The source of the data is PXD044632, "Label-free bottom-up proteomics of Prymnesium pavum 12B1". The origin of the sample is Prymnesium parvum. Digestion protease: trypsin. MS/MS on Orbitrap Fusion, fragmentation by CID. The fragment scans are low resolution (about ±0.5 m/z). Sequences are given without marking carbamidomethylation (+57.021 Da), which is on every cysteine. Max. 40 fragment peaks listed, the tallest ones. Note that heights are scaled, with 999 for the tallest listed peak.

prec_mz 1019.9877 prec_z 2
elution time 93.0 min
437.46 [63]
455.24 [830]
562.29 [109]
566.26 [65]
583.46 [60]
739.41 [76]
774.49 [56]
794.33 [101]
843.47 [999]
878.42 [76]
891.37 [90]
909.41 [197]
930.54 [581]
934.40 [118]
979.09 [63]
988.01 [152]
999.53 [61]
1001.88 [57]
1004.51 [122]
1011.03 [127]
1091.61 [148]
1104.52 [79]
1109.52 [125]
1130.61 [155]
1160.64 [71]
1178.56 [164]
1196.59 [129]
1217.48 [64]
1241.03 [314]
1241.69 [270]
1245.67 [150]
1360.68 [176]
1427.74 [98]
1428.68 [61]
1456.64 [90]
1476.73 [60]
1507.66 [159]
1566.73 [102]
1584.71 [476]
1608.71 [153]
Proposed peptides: {"IGIFTM[Oxidation]DDISSPYQPGGPK": "confident, 99%"}
Mass error: -5.3 ppm | Intensity explained: 76% | Bond coverage: 10 of 18 | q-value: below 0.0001 | Organism: Prymnesium parvum | Observed mass: 2037.961 Da | Order taken from the database: I1-I3, I9-S10, P12-Y13, P15-K19
Labelled peaks: 455.24 = y5, 566.26 = y6-NH3, 583.46 = y6, 794.33 = b7, 843.47 = y8, 878.42 = y16^2, 891.37 = b8-H2O, 909.41 = b8, 930.54 = y9, 999.53 = y10-H2O, 1004.51 = b9-H2O, 1011.03 = precursor-H2O^2, 1091.61 = b10-H2O, 1109.52 = b10, 1130.61 = y11, 1178.56 = b11-H2O, 1196.59 = b11, 1245.67 = y12, 1360.68 = y13, 1456.64 = b13, 1507.66 = y14, 1566.73 = b14-H2O, 1584.71 = b14, 1608.71 = y15